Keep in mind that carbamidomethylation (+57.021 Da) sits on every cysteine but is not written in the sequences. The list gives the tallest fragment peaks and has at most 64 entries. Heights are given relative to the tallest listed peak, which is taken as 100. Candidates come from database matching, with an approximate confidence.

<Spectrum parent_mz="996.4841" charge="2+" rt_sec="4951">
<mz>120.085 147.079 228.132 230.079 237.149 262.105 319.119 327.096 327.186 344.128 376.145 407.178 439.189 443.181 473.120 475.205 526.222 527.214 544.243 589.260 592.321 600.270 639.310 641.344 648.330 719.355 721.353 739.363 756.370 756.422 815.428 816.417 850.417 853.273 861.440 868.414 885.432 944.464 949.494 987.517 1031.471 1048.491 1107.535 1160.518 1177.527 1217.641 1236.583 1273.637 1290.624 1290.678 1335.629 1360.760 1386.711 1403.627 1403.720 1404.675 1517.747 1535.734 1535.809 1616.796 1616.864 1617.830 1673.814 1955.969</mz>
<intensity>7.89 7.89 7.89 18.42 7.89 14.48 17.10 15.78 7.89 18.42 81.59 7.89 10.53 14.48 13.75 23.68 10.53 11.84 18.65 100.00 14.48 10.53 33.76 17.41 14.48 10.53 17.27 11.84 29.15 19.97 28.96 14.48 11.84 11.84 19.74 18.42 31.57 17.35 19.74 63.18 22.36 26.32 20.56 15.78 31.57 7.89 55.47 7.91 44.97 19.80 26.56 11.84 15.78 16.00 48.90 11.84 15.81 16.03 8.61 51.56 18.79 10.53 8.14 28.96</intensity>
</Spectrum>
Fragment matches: 147.08 is y1 +Q, 262.11 is y2 +D, 319.12 is y3 +G, 376.15 is y4 +G, 475.21 is y5 +V, 589.26 is y6 +N, 815.43 is y8 +LI, 944.46 is y9 +E, 1107.54 is y10 +Y, 1236.58 is y11 +E, 1335.63 is y12 +V, 1535.73 is y14 +SL, 230.08 is b2 +DN, 544.24 is b5 +NLS, 885.43 is b8 +LVE, 1048.49 is b9 +Y, 1177.53 is b10 +E, 1290.62 is b11 +L, 1403.72 is b12 +I, 1517.75 is b13 +N, 1616.80 is b14 +V, 1673.81 is b15 +G, 327.10 is b3-NH3, 439.19 is b4-H2O, 526.22 is b5-H2O, 527.21 is b5-NH3, 639.31 is b6-H2O, 739.36 is b7-NH3, 868.41 is b8-NH3, 1031.47 is b9-NH3, 1160.52 is b10-NH3, 228.13 is NL internal
Proposed sequence: DNNLSLVEYELINVGGDQ, confident
Modifications: none; Chemical formula: C85H134N22O33; Bond coverage: 15 of 17; Protein match: Uncharacterized protein At4g28440 (At4g28440, O49453); Location: 136-153; Neutral mass: 1990.954 Da

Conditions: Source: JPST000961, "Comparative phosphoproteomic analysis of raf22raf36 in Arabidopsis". Source organism: Arabidopsis thaliana. The protease used was trypsin. Instrument | TripleTOF 5600.